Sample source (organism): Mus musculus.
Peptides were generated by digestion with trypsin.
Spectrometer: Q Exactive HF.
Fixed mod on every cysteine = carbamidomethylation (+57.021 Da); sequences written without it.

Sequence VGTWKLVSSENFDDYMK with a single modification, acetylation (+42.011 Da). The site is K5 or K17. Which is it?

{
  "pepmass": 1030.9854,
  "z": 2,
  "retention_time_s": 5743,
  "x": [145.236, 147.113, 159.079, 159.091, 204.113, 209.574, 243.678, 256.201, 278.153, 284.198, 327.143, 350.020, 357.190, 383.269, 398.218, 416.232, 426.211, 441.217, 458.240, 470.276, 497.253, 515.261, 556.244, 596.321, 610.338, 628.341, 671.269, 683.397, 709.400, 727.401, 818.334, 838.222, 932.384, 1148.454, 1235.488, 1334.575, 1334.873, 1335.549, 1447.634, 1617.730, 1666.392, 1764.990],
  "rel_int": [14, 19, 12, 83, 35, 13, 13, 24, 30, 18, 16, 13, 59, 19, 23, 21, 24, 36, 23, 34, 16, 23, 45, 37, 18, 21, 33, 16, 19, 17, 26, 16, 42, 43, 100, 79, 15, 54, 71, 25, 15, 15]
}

The observation of y10 at 1235.488, y11 at 1334.575 and y12 at 1447.634 is consistent with K5 and inconsistent with K17. The modified site is K5, giving VGTWK[Acetyl]LVSSENFDDYMK.

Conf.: near certain, 99%
Assignments: 147.113 -> y1; 159.091 -> imm. W; 256.201 -> internal-K[Acetyl]L-CO; 278.153 -> y2; 284.198 -> internal-K[Acetyl]L; 357.190 -> internal-WK[Acetyl]; 426.211 -> b4-H2O; 441.217 -> y3; 458.240 -> internal-TWK[Acetyl]; 470.276 -> internal-WK[Acetyl]L; 515.261 -> internal-GTWK[Acetyl]; 556.244 -> y4; 596.321 -> b5-H2O; 671.269 -> y5; 709.400 -> b6-H2O; 727.401 -> b6; 818.334 -> y6; 932.384 -> y7; 1148.454 -> y9; 1235.488 -> y10; 1334.575 -> y11; 1447.634 -> y12; 1617.730 -> y13